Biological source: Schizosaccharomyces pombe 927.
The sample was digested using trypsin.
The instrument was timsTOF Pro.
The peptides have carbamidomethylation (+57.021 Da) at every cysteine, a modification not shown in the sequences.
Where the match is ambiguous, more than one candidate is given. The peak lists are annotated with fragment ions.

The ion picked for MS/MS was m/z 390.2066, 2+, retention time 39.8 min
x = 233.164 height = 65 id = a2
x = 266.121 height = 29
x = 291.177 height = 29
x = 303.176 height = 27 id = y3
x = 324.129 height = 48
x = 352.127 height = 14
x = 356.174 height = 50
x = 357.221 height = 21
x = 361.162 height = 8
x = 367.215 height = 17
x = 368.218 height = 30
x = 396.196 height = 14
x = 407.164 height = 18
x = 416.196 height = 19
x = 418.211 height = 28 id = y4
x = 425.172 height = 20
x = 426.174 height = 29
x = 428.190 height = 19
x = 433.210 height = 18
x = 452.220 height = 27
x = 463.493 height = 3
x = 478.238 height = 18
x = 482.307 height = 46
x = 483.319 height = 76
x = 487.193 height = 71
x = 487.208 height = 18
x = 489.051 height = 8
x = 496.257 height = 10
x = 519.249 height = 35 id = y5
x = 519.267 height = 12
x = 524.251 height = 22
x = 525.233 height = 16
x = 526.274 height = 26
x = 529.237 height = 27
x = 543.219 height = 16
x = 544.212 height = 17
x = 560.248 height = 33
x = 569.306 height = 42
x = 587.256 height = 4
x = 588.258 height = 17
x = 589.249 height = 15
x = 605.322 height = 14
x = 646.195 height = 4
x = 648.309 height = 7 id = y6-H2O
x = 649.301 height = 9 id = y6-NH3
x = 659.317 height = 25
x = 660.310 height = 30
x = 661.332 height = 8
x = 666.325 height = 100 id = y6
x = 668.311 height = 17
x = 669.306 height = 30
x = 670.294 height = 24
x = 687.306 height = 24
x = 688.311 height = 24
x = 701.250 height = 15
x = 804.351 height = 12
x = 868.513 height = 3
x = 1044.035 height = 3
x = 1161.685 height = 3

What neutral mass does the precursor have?
778.399 Da, calculated as (m/z − 1.00728) × 2.

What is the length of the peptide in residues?
Residues: 7.

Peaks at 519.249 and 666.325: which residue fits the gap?
A residue mass of 147.068, that of phenylalanine (F), matches the observed gap of 147.076.

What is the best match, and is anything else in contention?
LFTDAGR
Confidence: 98%
Other candidates: none close